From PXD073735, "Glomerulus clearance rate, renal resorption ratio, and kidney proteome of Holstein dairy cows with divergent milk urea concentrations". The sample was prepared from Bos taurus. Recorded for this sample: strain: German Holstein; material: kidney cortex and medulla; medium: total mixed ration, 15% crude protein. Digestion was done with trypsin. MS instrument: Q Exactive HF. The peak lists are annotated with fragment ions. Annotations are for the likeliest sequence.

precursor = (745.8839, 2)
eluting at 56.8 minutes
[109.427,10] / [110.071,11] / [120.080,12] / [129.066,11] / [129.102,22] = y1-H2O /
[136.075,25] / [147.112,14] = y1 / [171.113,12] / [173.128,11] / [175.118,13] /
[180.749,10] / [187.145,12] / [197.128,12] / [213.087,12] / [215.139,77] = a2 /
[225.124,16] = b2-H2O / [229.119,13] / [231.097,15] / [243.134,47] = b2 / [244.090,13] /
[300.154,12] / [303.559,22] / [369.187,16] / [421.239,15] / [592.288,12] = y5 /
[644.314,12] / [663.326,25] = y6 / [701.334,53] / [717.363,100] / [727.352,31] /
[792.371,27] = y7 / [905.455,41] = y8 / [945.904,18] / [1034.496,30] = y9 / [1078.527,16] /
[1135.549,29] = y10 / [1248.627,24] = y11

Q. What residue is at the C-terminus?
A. The residue is lysine (K).

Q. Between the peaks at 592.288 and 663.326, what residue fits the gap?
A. They sit 71.038 apart, and that matches alanine (A) (residue mass 71.037).

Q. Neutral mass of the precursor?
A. 1489.753 Da, obtained as 2 × (m/z − 1.00728).

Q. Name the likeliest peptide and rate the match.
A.
1) EILTELEAQSETK (99%)

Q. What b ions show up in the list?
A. b2.

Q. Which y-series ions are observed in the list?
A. y1, y5, y6, y7, y8, y9, y10 and y11.

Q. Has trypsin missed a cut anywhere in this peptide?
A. Missed cleavages: none.

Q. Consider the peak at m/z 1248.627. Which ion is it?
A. The ion observed at m/z 1248.627 is y11. It represents the last 11 residues (LTELEAQSETK), charge 1+.